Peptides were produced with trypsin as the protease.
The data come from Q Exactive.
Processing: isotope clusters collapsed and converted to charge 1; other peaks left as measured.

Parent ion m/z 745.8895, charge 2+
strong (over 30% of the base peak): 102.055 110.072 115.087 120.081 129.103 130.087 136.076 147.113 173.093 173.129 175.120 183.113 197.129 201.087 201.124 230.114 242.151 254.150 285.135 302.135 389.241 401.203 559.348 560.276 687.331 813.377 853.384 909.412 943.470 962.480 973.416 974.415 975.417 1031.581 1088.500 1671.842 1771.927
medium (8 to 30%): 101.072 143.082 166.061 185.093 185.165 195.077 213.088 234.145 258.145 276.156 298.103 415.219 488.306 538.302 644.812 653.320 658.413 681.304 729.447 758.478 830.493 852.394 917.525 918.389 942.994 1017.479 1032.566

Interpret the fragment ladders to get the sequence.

A neutral mass of 1489.764 Da follows from the precursor at m/z 745.8895 with charge 2+.

From the C-terminus, the y series, with water plus one proton (19.018) as its origin:
y1 147.113: +128.095 = K
y2 276.156: +129.043 = E
y3 389.241: +113.085 = L/I
y4 488.306: +99.065 = V
y5 559.348: +71.042 = A
y6 658.413: +99.065 = V
y7 729.447: +71.034 = A
y8 830.493: +101.046 = T
y9 917.525: +87.032 = S
y10 1031.581: +114.056 = N
Interval from the last y ion to the full peptide (MH+): 459.19 = a gap, left open

Together the steps give (459.19 Da)NSTAVAVLEK, with each open stretch written as its mass. Leu and Ile weigh the same, so both are written L.

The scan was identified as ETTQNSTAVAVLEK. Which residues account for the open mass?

ETTQ weighs 459.197, for the gap of 459.19.
Peptide mass: 1489.762 Da (calculated).

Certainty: 99%
Peak labels: y1 +K at 147.113, y2 +E at 276.156, y3 +L at 389.241, y4 +V at 488.306, y5 +A at 559.348, y6 +V at 658.413, y7 +A at 729.447, y8 +T at 830.493, y9 +S at 917.525, y10 +N at 1031.581, y1-18 at 129.103, y1-17 at 130.087, y2-18 at 258.145, b2-18 at 213.088, a1 at 102.055, imm Q at 101.072